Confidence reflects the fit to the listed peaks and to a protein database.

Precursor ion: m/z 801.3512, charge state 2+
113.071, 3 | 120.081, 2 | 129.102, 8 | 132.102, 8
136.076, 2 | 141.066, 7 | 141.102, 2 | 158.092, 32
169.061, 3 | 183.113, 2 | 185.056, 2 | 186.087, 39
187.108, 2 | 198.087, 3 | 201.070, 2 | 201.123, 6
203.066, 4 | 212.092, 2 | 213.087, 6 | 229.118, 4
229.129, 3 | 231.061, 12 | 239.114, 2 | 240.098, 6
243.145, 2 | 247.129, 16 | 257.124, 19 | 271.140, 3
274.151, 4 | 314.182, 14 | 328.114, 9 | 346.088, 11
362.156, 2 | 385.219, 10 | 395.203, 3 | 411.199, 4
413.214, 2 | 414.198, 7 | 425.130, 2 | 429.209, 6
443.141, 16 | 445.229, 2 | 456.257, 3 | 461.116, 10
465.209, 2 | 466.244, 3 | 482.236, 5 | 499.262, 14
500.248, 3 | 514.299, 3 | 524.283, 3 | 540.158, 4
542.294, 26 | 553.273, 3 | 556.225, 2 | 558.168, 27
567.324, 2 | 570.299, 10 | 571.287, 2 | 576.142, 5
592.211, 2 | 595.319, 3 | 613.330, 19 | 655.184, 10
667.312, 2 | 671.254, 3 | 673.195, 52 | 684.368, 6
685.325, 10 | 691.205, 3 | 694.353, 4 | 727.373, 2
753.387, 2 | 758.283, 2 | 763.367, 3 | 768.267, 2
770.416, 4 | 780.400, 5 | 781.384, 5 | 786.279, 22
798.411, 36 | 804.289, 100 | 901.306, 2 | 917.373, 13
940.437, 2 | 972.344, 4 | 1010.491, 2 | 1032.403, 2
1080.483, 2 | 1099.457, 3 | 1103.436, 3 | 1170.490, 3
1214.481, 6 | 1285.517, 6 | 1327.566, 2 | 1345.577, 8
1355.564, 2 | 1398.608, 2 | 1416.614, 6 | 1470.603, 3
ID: NAAK(gg)ADLPDDDDDL [99%]
PTMs: a diglycine remnant of ubiquitin on K4
Elemental formula: C64H100N18O30
Calculated monoisotopic mass: 1600.6853 Da
Precursor error: +1.6 ppm
Cleavages seen: 10 of 13
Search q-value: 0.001
Source protein: GTP-binding nuclear protein ran-1 (ran-1, O17915)
Observed mass: 1600.688 Da
Peptide ends: one end was not made by the enzyme
Ion assignments: 132.102 y1, 158.092 a2, 169.061 b2-NH3, 186.087 b2, 203.066 internal DD-CO, 213.087 internal PD, 229.118 y2-H2O, 229.129 a3, 231.061 internal DD, 239.114 b3-H2O, 240.098 b3-NH3, 247.129 y2, 257.124 b3, 314.182 internal AK(gg), 328.114 internal PDD, 346.088 internal DDD, 362.156 y3, 385.219 internal AAK(gg), 429.209 internal K(gg)AD, 443.141 internal PDDD, 456.257 internal AAK(gg)A, 461.116 internal DDDD, 482.236 b4-NH3, 499.262 b4, 500.248 internal AK(gg)AD, 542.294 internal K(gg)ADL, 553.273 b5-NH3, 558.168 internal PDDDD, 570.299 b5, 592.211 y5, 667.312 b6-H2O, 673.195 internal PDDDDD, 685.325 b6, 770.416 a7, 780.400 b7-H2O, 781.384 b7-NH3, 786.279 y7-H2O, 798.411 b7, 804.289 y7, 917.373 y8, 1010.491 b9, 1032.403 y9, 1103.436 y10, 1327.566 y11-H2O, 1345.577 y11, 1355.564 b12, 1398.608 y12-H2O, 1416.614 y12, 1470.603 b13

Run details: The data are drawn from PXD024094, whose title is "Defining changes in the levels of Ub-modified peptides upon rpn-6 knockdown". The sample is from Caenorhabditis elegans. Worms lysed in urea, trypsin digested, diGly (K-ε-GG) antibody enrichment of Ub-peptides, C18 StageTip cleanup, label-free LC-MS/MS on Q Exactive Plus. Sample conditions: material: whole worms; genotype: wild type; time: day 5 of adulthood; extract: diGly (K-ε-GG) peptide enrichment; treatment: rpn-6 RNAi. Protease for the digest: trypsin. These are HCD spectra.